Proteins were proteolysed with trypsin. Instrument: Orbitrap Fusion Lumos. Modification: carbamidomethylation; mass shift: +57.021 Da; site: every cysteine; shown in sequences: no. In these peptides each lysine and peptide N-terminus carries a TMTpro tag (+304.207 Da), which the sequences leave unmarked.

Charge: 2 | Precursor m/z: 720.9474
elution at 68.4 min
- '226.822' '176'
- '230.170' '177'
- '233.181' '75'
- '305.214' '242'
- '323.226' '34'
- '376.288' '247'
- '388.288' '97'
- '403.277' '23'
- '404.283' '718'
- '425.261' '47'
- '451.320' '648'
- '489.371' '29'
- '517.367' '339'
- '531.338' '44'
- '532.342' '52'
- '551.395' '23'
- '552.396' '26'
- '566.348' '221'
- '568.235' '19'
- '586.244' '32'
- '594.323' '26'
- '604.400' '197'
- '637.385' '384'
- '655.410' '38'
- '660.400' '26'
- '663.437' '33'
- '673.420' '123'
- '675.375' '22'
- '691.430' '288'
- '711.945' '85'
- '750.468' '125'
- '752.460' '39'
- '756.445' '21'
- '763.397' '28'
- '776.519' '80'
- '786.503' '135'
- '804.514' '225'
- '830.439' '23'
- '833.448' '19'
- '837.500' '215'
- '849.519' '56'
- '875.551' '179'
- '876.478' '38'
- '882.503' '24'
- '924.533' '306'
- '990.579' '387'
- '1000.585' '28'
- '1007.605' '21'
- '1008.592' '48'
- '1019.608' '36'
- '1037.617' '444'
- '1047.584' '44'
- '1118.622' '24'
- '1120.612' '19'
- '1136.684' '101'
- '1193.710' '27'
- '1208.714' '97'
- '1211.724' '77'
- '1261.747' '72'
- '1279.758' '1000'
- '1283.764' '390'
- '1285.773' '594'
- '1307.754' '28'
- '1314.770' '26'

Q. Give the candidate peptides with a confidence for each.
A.
* VLSSIADK, 99%

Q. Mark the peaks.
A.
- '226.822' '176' none
- '230.170' '177' none
- '233.181' '75' none
- '305.214' '242' intact tag
- '323.226' '34' none
- '376.288' '247' a1
- '388.288' '97' none
- '403.277' '23' none
- '404.283' '718' b1
- '425.261' '47' none
- '451.320' '648' y1
- '489.371' '29' a2
- '517.367' '339' b2
- '531.338' '44' none
- '532.342' '52' none
- '551.395' '23' none
- '552.396' '26' none
- '566.348' '221' y2
- '568.235' '19' none
- '586.244' '32' none
- '594.323' '26' none
- '604.400' '197' b3
- '637.385' '384' y3
- '655.410' '38' none
- '660.400' '26' none
- '663.437' '33' a4
- '673.420' '123' b4-H2O
- '675.375' '22' none
- '691.430' '288' b4
- '711.945' '85' precursor-H2O 2+
- '750.468' '125' y4
- '752.460' '39' none
- '756.445' '21' none
- '763.397' '28' none
- '776.519' '80' a5
- '786.503' '135' b5-H2O
- '804.514' '225' b5
- '830.439' '23' none
- '833.448' '19' none
- '837.500' '215' y5
- '849.519' '56' none
- '875.551' '179' b6
- '876.478' '38' none
- '882.503' '24' none
- '924.533' '306' y6
- '990.579' '387' b7
- '1000.585' '28' none
- '1007.605' '21' none
- '1008.592' '48' none
- '1019.608' '36' y7-H2O
- '1037.617' '444' y7
- '1047.584' '44' none
- '1118.622' '24' none
- '1120.612' '19' none
- '1136.684' '101' none
- '1193.710' '27' none
- '1208.714' '97' none
- '1211.724' '77' none
- '1261.747' '72' none
- '1279.758' '1000' none
- '1283.764' '390' none
- '1285.773' '594' none
- '1307.754' '28' none
- '1314.770' '26' none
Another precursor seems to contribute: MASVSSGM(+15.99)QLPPGFK, charge 3, m/z 721.06; its peaks: b3 594.323, y3 655.410, y4 752.460, y5 849.519